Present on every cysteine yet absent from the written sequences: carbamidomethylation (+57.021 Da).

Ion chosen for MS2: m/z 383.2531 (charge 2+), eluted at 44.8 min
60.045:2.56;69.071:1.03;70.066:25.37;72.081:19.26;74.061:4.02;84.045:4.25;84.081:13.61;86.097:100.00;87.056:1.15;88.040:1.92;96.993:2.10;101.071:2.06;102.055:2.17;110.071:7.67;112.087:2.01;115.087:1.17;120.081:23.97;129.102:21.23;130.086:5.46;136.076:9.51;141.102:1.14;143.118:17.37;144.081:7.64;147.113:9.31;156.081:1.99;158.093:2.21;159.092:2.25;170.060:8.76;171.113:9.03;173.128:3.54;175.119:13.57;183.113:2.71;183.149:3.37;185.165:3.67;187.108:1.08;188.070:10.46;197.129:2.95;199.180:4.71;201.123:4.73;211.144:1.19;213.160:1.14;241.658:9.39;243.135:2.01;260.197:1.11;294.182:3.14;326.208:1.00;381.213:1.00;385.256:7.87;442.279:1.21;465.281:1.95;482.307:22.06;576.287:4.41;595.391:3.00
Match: GLLPPLR
Reliability: tentative, 45%
Next best: GILPPLR - tentative, 45%
The I/L forms fit the peaks equally well.
Peak labels for the first candidate:
175.119 y1
385.256 y3
482.307 y4
241.658 y4^2
595.391 y5
171.113 b2
158.093 y1-NH3
465.281 y4-NH3
143.118 a2
183.149 int. LP-CO
211.144 int. LP
70.066 imm. P
86.097 imm. L/I
112.087 imm. R-NH3

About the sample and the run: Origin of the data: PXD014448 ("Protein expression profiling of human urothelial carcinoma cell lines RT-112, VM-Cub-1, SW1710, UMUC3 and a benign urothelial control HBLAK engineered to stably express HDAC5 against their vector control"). In terms of species, the sample is from Homo sapiens. The digest was prepared with trypsin. The spectra come from Q Exactive, and fragmentation was by HCD.